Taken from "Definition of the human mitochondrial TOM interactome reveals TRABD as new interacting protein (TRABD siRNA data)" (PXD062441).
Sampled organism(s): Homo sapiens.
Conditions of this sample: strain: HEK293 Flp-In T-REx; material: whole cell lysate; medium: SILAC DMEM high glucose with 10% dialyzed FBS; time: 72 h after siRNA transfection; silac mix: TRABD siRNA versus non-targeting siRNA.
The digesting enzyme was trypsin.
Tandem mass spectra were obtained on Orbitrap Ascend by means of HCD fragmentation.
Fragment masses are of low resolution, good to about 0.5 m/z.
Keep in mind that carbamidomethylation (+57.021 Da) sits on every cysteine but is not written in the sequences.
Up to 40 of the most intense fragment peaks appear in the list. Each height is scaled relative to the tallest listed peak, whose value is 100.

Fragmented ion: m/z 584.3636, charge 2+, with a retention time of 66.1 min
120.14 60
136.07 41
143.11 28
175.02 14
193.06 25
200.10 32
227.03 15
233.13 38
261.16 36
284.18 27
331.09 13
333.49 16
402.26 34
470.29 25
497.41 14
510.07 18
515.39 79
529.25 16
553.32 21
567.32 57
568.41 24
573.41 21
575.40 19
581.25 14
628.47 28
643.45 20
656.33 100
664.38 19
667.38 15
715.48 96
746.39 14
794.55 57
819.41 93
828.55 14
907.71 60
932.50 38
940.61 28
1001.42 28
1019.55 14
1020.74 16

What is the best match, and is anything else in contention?
1. FLLLQGLVEK[Label:13C(6)15N(2)], firm

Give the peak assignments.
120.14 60 n/a
136.07 41 n/a
143.11 28 n/a
175.02 14 n/a
193.06 25 n/a
200.10 32 n/a
227.03 15 n/a
233.13 38 a2
261.16 36 b2
284.18 27 y2
331.09 13 n/a
333.49 16 n/a
402.26 34 n/a
470.29 25 b4-NH3
497.41 14 n/a
510.07 18 n/a
515.39 79 n/a
529.25 16 n/a
553.32 21 y5
567.32 57 n/a
568.41 24 n/a
573.41 21 n/a
575.40 19 precursor-H2O++
581.25 14 n/a
628.47 28 n/a
643.45 20 n/a
656.33 100 n/a
664.38 19 y6-NH3
667.38 15 n/a
715.48 96 n/a
746.39 14 n/a
794.55 57 y7
819.41 93 n/a
828.55 14 n/a
907.71 60 y8
932.50 38 n/a
940.61 28 n/a
1001.42 28 n/a
1019.55 14 n/a
1020.74 16 y9